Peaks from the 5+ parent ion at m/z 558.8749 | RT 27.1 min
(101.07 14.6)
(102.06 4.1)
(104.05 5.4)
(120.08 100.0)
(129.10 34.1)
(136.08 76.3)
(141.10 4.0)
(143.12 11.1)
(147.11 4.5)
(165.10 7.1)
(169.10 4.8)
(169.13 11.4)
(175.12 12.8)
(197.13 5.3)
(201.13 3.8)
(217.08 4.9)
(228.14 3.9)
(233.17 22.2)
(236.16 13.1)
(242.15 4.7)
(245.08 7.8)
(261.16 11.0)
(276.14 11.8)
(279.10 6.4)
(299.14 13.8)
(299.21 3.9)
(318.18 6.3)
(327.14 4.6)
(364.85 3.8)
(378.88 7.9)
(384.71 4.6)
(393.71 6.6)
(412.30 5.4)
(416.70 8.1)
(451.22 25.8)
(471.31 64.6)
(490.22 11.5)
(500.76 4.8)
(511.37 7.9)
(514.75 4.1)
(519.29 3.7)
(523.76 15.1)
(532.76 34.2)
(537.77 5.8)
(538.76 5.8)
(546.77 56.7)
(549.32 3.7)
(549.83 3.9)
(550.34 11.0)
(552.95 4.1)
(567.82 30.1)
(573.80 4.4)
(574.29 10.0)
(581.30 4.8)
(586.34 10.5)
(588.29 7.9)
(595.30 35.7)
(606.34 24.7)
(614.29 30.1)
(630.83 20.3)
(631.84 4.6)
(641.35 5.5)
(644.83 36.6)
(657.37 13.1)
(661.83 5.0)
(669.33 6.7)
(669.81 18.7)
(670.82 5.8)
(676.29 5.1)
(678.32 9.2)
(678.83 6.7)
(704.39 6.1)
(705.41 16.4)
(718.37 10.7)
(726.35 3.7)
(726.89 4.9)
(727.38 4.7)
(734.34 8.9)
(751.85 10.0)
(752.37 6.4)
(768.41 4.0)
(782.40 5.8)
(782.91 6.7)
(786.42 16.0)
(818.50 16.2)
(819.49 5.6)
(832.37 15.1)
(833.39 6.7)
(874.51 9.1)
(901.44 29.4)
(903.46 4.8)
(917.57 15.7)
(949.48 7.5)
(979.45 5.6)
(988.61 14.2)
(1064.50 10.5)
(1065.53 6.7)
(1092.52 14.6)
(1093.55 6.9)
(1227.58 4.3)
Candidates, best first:
#1 IFGVQSHHADPVFQYYDEADPAKR: 0.99
Modified residues: none; Precursor error: +6.6 ppm; Share of listed intensity explained: 65%; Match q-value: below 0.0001; Protein: Threonine synthase (thrC, A0A4P6I2E1); Position in protein: 295-318; Neutral mass: 2789.338 Da; Order taken from the database: I1-F2, V4-D10, P21-K23
Annotated peaks:
* 101.07 = imm(Q)
* 102.06 = imm(E)
* 120.08 = imm(F)
* 136.08 = imm(Y)
* 141.10 = int. PA-CO
* 169.10 = int. PA
* 169.13 = int. PV-CO
* 175.12 = y1
* 197.13 = int. PV
* 217.08 = int. DE-CO
* 228.14 = int. VQ
* 233.17 = a2
* 236.16 = y4++
* 245.08 = int. DE
* 261.16 = b2
* 276.14 = int. FQ
* 279.10 = int. YD
* 299.14 = int. YY-CO
* 318.18 = b3
* 327.14 = int. YY
* 364.85 = b10+++
* 384.71 = y7-H2O++
* 393.71 = y7++
* 451.22 = y8++
* 471.31 = y4
* 490.22 = int. QSHH
* 523.76 = y9-H2O++
* 532.76 = y9++
* 537.77 = b10-H2O++
* 546.77 = b10++
* 586.34 = y5
* 595.30 = b11++
* 614.29 = y10++
* 644.83 = b12++
* 657.37 = y6
* 669.81 = y11-NH3++
* 678.32 = y11++
* 718.37 = b13++
* 751.85 = y12++
* 752.37 = b7-NH3
* 768.41 = y7-H2O
* 782.40 = b14++
* 782.91 = b14++ iso1
* 786.42 = y7
* 901.44 = y8
* 1064.50 = y9
* 1092.52 = b10
* 1227.58 = y10

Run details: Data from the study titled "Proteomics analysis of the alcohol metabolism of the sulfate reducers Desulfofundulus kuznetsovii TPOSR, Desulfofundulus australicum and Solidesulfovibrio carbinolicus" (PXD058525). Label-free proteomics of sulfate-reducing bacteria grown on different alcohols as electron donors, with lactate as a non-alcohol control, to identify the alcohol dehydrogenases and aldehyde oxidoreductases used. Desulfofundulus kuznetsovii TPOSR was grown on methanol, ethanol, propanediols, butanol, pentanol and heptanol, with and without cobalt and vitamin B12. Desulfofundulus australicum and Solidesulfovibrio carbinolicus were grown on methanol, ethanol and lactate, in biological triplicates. The sample: material: cells; genotype: wild type; treatment: electron donor: methanol; dose: 20 mM; medium: sulfate basal medium with cobalt and vitamin B12; time: mid-exponential phase. Digestion: trypsin. Instrument used: Orbitrap Exploris 480. Fragmentation used: HCD.